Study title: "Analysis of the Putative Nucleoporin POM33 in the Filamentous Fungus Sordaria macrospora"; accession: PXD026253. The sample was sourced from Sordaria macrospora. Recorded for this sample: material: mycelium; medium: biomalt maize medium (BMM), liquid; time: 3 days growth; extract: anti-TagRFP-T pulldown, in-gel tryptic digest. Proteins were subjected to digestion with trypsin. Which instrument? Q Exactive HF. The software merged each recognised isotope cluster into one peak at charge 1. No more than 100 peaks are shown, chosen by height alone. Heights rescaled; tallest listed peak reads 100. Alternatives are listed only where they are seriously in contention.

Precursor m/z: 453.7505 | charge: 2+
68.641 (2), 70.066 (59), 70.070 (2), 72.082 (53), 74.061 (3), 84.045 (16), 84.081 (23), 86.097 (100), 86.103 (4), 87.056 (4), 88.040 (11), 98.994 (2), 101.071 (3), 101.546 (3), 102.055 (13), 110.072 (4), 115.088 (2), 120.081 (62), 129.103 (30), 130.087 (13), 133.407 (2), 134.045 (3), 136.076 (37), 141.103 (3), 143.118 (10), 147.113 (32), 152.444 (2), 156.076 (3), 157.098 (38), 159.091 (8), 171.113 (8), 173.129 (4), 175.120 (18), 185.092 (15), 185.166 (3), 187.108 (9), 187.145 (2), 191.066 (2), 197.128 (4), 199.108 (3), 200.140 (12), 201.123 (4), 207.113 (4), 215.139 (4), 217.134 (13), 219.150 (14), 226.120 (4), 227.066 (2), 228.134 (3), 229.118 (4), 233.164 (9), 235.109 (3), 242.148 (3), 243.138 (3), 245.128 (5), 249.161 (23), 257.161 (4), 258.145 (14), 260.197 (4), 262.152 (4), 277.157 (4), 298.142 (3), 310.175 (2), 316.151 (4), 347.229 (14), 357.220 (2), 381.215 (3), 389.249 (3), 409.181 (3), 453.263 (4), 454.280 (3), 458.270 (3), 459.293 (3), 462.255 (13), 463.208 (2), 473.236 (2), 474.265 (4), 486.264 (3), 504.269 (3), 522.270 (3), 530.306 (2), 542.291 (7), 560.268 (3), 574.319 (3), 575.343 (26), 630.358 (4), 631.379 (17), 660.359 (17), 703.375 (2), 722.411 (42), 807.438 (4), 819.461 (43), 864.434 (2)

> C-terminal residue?
K = lysine.

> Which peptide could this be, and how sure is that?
{"SPFLDSLK": "near certain, 99%"}

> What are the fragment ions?
y1 147.113 | y2 260.197 | y3 347.229 | y4 462.255 | y5 575.343 | y6 722.411 | y7 819.461 | b2 185.092 | b5 560.268 | y1-H2O 129.103 | y1-NH3 130.087 | a2 157.098 | int(SL-CO) 173.129 | int(SL) 201.123 | int(PF-CO) 217.134 | int(LD) 229.118 | int(PF) 245.128 | int(LDS-H2O) 298.142 | int(LDS) 316.151 | int(PFLD) 473.236 | imm P 70.066 | imm K-NH3 84.081 | imm L/I 86.097 | imm D 88.040 | imm F 120.081

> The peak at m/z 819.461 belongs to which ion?
What appears at m/z 819.461 is y7, namely the last 7 residues (PFLDSLK), charge 1+.

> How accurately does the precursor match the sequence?
Using the theoretical m/z of 453.7502, one obtains an error of +0.7 ppm.

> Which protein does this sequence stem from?
Histidine kinase/HSP90-like ATPase domain-containing protein (SMACR_04445, A0A8S8ZWW4), residues 484 to 491.